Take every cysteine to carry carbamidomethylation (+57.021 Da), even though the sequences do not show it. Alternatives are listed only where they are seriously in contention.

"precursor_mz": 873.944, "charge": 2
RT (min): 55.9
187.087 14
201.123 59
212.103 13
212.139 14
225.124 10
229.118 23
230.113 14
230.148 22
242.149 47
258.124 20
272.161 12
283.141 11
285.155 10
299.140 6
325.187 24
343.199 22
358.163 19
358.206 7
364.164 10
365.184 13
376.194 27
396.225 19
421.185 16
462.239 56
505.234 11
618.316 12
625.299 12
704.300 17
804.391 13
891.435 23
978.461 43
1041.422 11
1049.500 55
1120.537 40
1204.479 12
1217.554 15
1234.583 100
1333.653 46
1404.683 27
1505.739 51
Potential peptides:
1) IQTAVNAASSWLESNR - 99%
Mods: none
Elemental formula: C74H119N23O26
Share of listed intensity explained: 65%
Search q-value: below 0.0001
Source protein: Heat shock 70 kDa protein (LMXM_26_1240, E9AYA3)
Residues: 571-586
Observed mass: 1745.873 Da
Order not shown by the fragments: I1-Q2, S14-R16
Peak identities: 212.103 -> int QT-H2O | 225.124 -> b2-NH3+ | 230.113 -> int QT | 242.149 -> b2+ | 272.161 -> int TAV | 285.155 -> int AVN | 325.187 -> b3-H2O+ | 343.199 -> b3+ | 376.194 -> y3+ | 396.225 -> b4-H2O+ | 505.234 -> y4+ | 618.316 -> y5+ | 804.391 -> y6+ | 891.435 -> y7+ | 978.461 -> y8+ | 1049.500 -> y9+ | 1120.537 -> y10+ | 1217.554 -> y11-NH3+ | 1234.583 -> y11+ | 1333.653 -> y12+ | 1404.683 -> y13+ | 1505.739 -> y14+

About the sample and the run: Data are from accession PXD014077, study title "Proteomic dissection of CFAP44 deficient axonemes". Species of origin: Leishmania mexicana MHOM/GT/2001/U1103. Sample details: strain: MHOM/GT/2001/U1103 Cas9 T7; material: flagellar skeletons (axonemes) of promastigotes; genotype: parental (Cas9 T7); extract: detergent- and salt-insoluble flagellar skeleton fraction. The digestion used trypsin. MS instrument: Q Exactive | fragmentation: HCD.